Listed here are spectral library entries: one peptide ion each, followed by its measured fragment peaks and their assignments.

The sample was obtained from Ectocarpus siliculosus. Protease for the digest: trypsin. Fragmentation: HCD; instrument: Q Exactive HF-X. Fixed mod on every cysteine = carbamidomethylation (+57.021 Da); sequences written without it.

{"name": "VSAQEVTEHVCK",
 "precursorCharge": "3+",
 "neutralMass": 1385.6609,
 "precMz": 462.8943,
 "Mz": [359.029,429.089,129.102,341.019,120.081,159.113,556.760,773.361,167.056,136.076,131.082,307.144,200.103,1001.471,445.121,175.119,187.108,101.071,147.113,159.077,872.428,149.045,110.072,543.271,556.263,355.192,210.026,102.056,183.077,225.044,130.087,215.490,644.808,169.098,651.407,722.443,202.083,416.176,223.064,644.309],
 "h": [1.000,0.479,0.167,0.158,0.106,0.104,0.100,0.098,0.097,0.077,0.076,0.072,0.069,0.067,0.067,0.066,0.065,0.064,0.061,0.059,0.059,0.057,0.057,0.055,0.055,0.050,0.048,0.039,0.039,0.038,0.037,0.037,0.037,0.036,0.035,0.033,0.033,0.032,0.031,0.031],
 "annotation": ["","","y1-H2O","","","a2","y9-NH3++","y6","","","","y2","","y8","","","b2","Q immonium","y1","","y7","","H immonium","y4","y9-H2O++","","","E immonium","","","y1-NH3","","y11++ 13C","b2-H2O","","","","SAQE internal","","y11++"]}
Reliability: confident